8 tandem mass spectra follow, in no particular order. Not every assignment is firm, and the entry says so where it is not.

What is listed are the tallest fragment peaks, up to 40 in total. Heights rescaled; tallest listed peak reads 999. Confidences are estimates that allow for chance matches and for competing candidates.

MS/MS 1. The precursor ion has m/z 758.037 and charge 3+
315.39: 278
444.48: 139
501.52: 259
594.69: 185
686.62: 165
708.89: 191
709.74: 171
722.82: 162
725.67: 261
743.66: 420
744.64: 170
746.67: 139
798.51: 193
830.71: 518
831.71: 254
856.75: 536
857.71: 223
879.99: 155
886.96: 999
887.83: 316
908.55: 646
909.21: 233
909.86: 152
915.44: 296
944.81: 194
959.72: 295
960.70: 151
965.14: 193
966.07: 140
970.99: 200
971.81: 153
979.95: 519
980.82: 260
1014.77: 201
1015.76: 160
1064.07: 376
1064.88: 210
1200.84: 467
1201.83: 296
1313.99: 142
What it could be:
- LGVNPIMMSAGELESGNAGEPAK - 99%
Modifications: none
Formula: C95H158N26O34S2
Share of listed intensity explained: 50%
Bonds covered: 12 of 22
Residues whose order the peaks leave open: L1-I6, S9-A10, G11-E12, N17-A18, P21-K23
Annotated peaks: {"y3": 315.39, "y4": 444.48, "y5": 501.52, "b6": 594.69, "y7": 686.62, "y15^2": 708.89, "b7": 725.67, "y8": 743.66, "y8 M+1": 744.64, "y9": 830.71, "y9 M+1": 831.71, "b8": 856.75, "b8 M+1": 857.71, "y10": 959.72, "y10 M+1": 960.70, "b20^2": 979.95, "b10": 1014.77, "b10 M+1": 1015.76, "b12": 1200.84, "b13": 1313.99}

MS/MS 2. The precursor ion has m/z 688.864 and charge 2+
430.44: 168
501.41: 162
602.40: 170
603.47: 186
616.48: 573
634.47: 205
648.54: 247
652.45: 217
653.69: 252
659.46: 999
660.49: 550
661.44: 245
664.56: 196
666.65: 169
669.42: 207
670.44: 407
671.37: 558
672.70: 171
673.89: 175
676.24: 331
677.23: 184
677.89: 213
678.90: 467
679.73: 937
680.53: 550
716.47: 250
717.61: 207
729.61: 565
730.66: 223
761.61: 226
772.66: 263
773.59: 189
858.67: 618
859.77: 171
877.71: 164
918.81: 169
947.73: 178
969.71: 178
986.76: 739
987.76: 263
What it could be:
- YGGLQEIDAAIAR - 99%
Modifications: none
Formula: C60H97N17O20
Share of listed intensity explained: 41%
Bonds covered: 5 of 12
Residues whose order the peaks leave open: Y1-L4, D8-A9, A10-R13
Annotated peaks: {"y4": 430.44, "b5-H2O or y5": 501.41, "y6": 616.48, "b6": 648.54, "prec-H2O^2": 679.73, "y7": 729.61, "y7 M+1": 730.66, "b7": 761.61, "y8": 858.67, "y8 M+1": 859.77, "b9": 947.73, "y9-NH3": 969.71, "y9": 986.76, "y9 M+1": 987.76}

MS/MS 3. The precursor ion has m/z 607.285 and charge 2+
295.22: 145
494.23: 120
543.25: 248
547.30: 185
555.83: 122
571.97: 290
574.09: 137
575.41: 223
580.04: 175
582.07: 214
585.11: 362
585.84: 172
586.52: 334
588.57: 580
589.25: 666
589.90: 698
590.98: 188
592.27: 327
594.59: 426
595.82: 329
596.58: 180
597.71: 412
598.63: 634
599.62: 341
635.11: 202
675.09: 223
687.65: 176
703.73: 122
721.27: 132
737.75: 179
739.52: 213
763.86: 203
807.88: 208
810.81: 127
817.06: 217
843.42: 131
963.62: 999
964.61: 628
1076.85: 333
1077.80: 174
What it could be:
- HLNMNEQAEK - 90%
Modifications: none
Formula: C49H80N16O18S
Share of listed intensity explained: 25%
Bonds covered: 3 of 9
Residues whose order the peaks leave open: N3-E6, Q7-K10
Annotated peaks: {"prec-H2O^2": 598.63, "b6": 739.52, "y8": 963.62, "y8 M+1": 964.61, "y9": 1076.85, "y9 M+1": 1077.80}

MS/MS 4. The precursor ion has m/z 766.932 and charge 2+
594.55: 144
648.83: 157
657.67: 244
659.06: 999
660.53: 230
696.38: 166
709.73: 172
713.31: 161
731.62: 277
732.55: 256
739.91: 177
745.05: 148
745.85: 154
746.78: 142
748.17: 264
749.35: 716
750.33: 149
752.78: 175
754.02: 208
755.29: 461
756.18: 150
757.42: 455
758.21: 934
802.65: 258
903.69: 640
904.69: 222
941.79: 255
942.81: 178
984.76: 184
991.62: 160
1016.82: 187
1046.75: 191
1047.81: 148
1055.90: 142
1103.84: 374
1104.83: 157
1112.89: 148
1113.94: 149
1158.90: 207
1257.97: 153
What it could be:
- SGLTASITSQVLVEK - 90%
Modifications: none
Formula: C66H117N17O24
Share of listed intensity explained: 32%
Bonds covered: 6 of 14
Protein match: Carbamoyl phosphate synthase arginine-specific large chain, chloroplastic (SELMODRAFT_440891, D8RF71)
Residues whose order the peaks leave open: S1-A5, S9-L12, E14-K15
Annotated peaks: {"b8": 731.62, "prec-H2O^2": 758.21, "y7": 802.65, "y8": 903.69, "y8 M+1": 904.69, "y9": 1016.82, "y10": 1103.84, "y10 M+1": 1104.83, "b12": 1158.90, "b13": 1257.97}

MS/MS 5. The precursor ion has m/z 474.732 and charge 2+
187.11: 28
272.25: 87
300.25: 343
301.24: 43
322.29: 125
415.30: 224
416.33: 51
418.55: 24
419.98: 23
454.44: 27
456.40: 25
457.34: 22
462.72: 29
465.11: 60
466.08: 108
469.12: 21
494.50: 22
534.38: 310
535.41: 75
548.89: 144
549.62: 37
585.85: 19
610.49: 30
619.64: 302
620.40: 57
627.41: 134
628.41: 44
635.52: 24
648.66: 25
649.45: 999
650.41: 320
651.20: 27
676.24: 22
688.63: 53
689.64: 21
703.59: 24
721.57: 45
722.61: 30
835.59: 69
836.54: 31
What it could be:
- LWDPDFR - 95%
Modifications: none
Formula: C45H61N11O12
Share of listed intensity explained: 71%
Bonds covered: 4 of 6
Residues whose order the peaks leave open: P4-D5, F6-R7
Annotated peaks: {"a2": 272.25, "b2": 300.25, "y2": 322.29, "b3": 415.30, "b3 M+1": 416.33, "prec-H2O^2": 466.08, "y4": 534.38, "y4 M+1": 535.41, "b5": 627.41, "b5 M+1": 628.41, "y5": 649.45, "y5 M+1": 650.41, "y6": 835.59, "y6 M+1": 836.54}

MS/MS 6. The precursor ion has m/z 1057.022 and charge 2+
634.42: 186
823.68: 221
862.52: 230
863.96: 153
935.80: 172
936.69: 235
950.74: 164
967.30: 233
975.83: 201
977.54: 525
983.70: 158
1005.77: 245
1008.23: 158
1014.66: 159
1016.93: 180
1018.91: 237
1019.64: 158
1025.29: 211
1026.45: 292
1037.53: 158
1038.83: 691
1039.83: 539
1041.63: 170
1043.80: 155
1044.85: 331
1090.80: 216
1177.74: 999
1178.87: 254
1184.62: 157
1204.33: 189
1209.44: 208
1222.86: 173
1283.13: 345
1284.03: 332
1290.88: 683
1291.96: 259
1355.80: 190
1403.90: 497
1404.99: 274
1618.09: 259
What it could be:
- APDLVDVLLSLDEVDDNDR - 90%
Modifications: none
Formula: C89H145N23O36
Share of listed intensity explained: 45%
Bonds covered: 8 of 18
Protein match: Cytochrome P450-dependent monooxygenase (B2XCJ2)
Residues whose order the peaks leave open: A1-V5, D6-V7, E13-V14, D15-R19
Annotated peaks: {"y5": 634.42, "b8": 823.68, "y7": 862.52, "b9": 936.69, "y8": 977.54, "b10-H2O": 1005.77, "y9": 1090.80, "y10": 1177.74, "y10 M+1": 1178.87, "y11": 1290.88, "y11 M+1": 1291.96, "y12": 1403.90, "y12 M+1": 1404.99, "y14": 1618.09}

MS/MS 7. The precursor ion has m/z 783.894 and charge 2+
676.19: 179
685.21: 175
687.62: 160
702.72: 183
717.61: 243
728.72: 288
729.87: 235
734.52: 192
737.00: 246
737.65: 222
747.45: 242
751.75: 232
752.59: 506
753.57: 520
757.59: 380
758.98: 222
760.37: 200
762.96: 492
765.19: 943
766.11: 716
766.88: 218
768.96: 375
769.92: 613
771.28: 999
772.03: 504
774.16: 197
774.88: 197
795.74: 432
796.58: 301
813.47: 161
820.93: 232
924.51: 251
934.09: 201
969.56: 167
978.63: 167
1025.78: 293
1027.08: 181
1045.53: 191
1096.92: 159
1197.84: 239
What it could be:
- AQVATATEPSHEPTK - 90%
Modifications: none
Formula: C66H107N19O25
Share of listed intensity explained: 11%
Bonds covered: 5 of 14
Protein match: 3-oxoacyl-[acyl-carrier-protein] reductase (SELMODRAFT_228168, D8RPM5)
Residues whose order the peaks leave open: A1-A4, P9-K15
Annotated peaks: {"y7": 795.74, "y8": 924.51, "y9": 1025.78, "y10": 1096.92, "y11": 1197.84}

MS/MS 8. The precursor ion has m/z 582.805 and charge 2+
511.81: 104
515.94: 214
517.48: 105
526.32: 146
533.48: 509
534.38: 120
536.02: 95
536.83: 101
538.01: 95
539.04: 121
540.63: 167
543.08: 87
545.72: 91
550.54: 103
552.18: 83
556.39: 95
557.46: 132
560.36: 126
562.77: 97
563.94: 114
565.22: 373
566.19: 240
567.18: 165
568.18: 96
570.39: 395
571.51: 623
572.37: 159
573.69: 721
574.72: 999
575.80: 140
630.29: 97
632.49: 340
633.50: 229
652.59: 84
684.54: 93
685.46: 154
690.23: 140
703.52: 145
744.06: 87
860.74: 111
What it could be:
- FSANIVEQTR - 60%
Annotated peaks: {"y4 or b5": 533.48, "prec-H2O^2": 573.69, "y5": 632.49}

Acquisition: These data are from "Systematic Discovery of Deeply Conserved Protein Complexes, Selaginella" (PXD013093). Sample: Selaginella moellendorffii. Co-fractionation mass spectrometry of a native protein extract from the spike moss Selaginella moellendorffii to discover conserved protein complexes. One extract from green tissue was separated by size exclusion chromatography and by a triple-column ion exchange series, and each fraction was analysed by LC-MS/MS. Proteins were subjected to digestion with trypsin. The instrument used was Orbitrap Fusion Lumos. Expect fragment mass errors of up to 0.5 m/z.